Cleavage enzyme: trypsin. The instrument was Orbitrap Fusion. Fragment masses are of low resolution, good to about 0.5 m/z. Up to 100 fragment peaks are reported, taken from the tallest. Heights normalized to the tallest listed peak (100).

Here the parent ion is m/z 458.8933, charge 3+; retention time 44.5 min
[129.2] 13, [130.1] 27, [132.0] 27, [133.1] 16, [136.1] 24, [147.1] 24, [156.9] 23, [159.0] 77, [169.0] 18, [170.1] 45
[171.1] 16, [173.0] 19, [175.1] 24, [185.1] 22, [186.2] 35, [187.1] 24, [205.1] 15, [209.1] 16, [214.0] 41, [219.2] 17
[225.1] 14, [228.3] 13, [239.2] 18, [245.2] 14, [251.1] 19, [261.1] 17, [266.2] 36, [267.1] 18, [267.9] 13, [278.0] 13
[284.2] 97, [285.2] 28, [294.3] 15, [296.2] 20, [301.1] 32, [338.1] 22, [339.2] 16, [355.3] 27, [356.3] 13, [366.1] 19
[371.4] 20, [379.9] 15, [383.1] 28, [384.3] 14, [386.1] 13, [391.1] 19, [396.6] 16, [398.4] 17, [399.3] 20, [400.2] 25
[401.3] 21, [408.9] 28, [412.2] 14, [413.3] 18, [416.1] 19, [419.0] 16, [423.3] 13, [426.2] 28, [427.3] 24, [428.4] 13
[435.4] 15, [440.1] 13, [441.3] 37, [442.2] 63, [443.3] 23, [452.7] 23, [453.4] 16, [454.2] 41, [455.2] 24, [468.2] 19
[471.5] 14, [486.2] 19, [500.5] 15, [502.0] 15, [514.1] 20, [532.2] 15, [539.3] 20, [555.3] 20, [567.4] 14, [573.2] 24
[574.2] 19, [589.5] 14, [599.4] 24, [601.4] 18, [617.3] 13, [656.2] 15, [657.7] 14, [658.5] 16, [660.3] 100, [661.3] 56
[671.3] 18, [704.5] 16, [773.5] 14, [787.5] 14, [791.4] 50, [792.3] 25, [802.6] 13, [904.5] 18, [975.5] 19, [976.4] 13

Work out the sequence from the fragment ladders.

Converting the precursor at m/z 458.8933 (3+) to neutral mass gives 1373.658 Da.

y ions: C-terminus first, starting mass water plus a proton (19.018):
y1 147.1: +128.1 = K/Q
y2 284.2: +137.1 = H
y3 355.3: +71.1 = A
y4 442.2: +86.9 = S
y6 660.3: +218.1 = a gap that could be A + F, or A + M(+15.99), or M + S
y7 791.4: +131.1 = M
y8 904.5: +113.1 = L/I
y9 975.5: +71.0 = A
The last y ion falls 399.2 short of MH+, which corresponds to a gap (residues unknown)

Stepping through the b ions from the N-terminus, beginning from a proton (1.007):
b2 301.1: +300.1 = a gap that could be H + Y, or N + W
b3 400.2: +99.1 = V

Together the steps give {300.1}VALM{218.1}SAH(K/Q), with each open stretch written as its mass. Mass does not tell L from I, so L stands for either.

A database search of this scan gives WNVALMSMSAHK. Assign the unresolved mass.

300.1 Da is WN, whose residues add up to 300.122.
218.1 Da is SM, whose residues add up to 218.073.
Its calculated mass is 1373.658 Da, and the precursor gives 1373.658.

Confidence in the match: confident, 99%
Assigned peaks: [(147.1, "y(1)"), (284.2, "y(2)"), (355.3, "y(3)"), (442.2, "y(4)"), (660.3, "y(6)"), (791.4, "y(7)"), (904.5, "y(8)"), (452.7, "y(8)++"), (975.5, "y(9)"), (301.1, "b(2)"), (400.2, "b(3)"), (130.1, "y(1)-NH3"), (266.2, "y(2)-H2O"), (555.3, "y(5)-H2O"), (454.2, "b(4)-NH3"), (159.0, "imm W"), (443.3, "y(4) isotope"), (661.3, "y(6) isotope"), (792.3, "y(7) isotope"), (976.4, "y(9) isotope")]